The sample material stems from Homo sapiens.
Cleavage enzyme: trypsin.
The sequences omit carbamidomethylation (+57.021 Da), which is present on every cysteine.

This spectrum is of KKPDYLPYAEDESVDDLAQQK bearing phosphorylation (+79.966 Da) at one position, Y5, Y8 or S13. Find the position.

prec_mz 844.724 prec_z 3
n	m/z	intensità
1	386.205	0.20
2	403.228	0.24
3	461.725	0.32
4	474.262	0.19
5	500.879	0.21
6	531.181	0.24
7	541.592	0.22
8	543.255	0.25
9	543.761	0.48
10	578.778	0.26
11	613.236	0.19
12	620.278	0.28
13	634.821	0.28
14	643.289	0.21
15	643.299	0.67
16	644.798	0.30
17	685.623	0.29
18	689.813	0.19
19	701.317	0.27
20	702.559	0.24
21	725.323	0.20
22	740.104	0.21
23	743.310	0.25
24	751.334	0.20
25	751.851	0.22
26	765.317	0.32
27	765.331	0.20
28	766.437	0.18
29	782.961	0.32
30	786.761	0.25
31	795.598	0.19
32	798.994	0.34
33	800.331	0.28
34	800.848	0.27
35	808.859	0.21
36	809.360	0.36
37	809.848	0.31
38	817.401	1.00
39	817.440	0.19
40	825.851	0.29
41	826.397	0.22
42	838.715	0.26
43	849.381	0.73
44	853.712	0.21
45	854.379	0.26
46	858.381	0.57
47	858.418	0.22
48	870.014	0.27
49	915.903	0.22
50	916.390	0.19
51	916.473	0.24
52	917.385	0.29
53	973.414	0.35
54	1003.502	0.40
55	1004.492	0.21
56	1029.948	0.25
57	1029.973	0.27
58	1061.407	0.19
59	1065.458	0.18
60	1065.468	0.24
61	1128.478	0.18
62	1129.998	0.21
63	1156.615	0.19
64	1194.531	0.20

Y5 is the site: KKPDY[+79.9663]LPYAEDESVDDLAQQK. The evidence from b7(2+) at 461.725 and y15(2+) at 854.379 fits Y5 and not Y8. Looking at b7(2+) at 461.725, b10(2+) at 643.299 and y9 at 1003.502, the match is with Y5, not with S13.

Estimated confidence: 95%
Peak labels: 386.21 y3-17, 403.23 y3, 461.73 b7(2+), 474.26 y4, 543.26 b8(2+), 578.78 b9(2+), 643.30 b10(2+), 765.33 b12(2+), 800.33 b13-17(2+), 808.86 b13(2+), 809.36 b13(2+) isotope, 817.40 y7, 838.72 prec-18(3+), 849.38 b14-18(2+), 854.38 y15(2+), 858.38 b14(2+), 915.90 b15(2+), 916.47 y8, 973.41 b16(2+), 1003.50 y9, 1029.95 b17(2+), 1065.47 b18(2+)